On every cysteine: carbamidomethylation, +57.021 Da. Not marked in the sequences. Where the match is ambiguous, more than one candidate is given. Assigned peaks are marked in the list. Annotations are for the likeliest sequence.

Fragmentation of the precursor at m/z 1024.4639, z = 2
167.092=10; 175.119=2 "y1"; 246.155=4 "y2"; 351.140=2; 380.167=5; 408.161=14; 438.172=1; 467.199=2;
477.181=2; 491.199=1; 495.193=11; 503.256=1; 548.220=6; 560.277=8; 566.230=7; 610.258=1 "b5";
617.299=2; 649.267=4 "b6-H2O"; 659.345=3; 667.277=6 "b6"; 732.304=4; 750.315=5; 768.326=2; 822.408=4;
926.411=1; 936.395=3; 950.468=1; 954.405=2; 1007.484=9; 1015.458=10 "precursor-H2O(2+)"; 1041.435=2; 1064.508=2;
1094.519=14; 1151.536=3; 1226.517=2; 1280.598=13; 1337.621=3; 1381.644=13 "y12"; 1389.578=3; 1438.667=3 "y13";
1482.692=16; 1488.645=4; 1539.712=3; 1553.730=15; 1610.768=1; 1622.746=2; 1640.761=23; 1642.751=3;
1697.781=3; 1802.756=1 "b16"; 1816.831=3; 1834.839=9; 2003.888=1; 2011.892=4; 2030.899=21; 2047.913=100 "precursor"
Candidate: M(+15.99)VT(+27.99)YAGADKESGQFSWAR
Est. probability: 0.20
Runners-up: (+27.99)-M(+15.99)VTYAGADKESGQFSWAR, 0.15
Too few site-determining ions to place the modification firmly.

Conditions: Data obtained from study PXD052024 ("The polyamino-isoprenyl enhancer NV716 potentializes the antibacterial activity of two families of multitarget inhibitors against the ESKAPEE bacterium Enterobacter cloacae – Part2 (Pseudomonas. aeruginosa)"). The sample was sourced from Pseudomonas aeruginosa BWHPSA046. Conditions of this sample: strain: PAO1; material: total cell lysate; extract: streptavidin enrichment of desthiobiotin-clicked proteins. Protease: trypsin. Instrument of acquisition: Q Exactive Plus. Multiply charged fragments may be listed at their singly charged m/z, since the data were charge-deconvoluted.